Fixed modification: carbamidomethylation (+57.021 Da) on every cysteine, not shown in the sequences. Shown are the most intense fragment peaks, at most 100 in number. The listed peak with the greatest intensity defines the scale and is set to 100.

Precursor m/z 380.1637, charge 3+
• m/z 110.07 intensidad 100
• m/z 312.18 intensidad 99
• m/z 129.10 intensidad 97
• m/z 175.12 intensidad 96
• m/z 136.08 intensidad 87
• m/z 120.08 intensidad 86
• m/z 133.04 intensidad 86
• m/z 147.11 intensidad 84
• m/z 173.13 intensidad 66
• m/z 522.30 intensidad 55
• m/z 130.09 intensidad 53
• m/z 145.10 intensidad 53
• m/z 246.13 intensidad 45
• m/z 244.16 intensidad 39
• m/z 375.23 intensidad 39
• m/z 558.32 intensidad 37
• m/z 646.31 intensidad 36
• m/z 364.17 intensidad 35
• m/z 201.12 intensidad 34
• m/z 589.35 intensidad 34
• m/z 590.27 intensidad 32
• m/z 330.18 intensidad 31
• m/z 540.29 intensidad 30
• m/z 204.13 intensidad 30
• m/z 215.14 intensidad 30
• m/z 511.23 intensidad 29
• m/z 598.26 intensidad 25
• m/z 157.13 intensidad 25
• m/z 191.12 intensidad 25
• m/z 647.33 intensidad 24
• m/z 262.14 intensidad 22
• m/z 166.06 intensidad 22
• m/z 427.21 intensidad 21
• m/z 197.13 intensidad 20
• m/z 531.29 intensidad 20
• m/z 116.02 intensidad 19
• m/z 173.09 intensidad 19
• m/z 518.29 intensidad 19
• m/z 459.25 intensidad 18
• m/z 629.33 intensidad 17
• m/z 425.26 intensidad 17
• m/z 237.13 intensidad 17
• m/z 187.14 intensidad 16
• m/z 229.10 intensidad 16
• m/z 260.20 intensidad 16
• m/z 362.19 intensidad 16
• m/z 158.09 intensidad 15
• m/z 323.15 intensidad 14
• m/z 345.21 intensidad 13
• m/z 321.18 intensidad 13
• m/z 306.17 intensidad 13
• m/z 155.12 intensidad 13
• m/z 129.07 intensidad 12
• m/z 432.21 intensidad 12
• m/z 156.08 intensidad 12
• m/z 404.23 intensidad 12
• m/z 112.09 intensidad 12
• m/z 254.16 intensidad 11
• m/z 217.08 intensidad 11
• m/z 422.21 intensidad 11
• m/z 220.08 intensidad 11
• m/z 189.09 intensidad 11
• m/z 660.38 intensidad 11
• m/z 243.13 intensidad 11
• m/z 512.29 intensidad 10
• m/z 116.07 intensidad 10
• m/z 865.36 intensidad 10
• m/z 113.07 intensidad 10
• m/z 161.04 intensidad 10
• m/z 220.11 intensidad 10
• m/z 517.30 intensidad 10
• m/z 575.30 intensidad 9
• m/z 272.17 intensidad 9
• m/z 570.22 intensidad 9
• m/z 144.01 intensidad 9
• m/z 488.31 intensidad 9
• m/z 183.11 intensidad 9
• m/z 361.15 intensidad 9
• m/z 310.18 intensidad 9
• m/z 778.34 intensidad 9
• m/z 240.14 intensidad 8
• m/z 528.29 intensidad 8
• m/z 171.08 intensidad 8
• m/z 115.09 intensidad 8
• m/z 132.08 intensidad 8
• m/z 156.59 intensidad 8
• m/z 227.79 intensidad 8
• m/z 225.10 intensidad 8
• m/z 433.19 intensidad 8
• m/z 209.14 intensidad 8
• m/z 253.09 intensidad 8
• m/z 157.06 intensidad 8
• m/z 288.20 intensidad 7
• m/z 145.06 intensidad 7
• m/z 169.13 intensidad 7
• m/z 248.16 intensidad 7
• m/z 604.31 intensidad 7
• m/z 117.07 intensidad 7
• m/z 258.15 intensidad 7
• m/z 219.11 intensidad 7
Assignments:
175.12,y1+
312.18,y2+
156.59,y2++
427.21,y3+
590.27,y4+
778.34,y6+
865.36,y7+
433.19,y7++
361.15,b3+
158.09,y1-NH3+
133.04,a1+
246.13,a2+
240.14,internal-LSG-H2O
258.15,internal-LSG
110.07,immonium H
112.09,immonium R-NH3
136.08,immonium Y
Likeliest peptide: CLSGMYDHR - 99%
Mods: only the fixed ones
Molecular formula: C46H71N15O15S2
Share of listed intensity explained: 28%
Bonds covered: 6 of 8
Termini: one end was not made by the enzyme
Order not fixed by the main ion series: C1-L2, G4-M5

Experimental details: Organism of origin: Mus musculus. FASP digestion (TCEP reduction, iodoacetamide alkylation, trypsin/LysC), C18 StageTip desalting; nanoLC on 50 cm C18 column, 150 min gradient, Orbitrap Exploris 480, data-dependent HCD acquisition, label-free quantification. Proteins were subjected to digestion with trypsin. Acquisition: HCD on Orbitrap Exploris 480.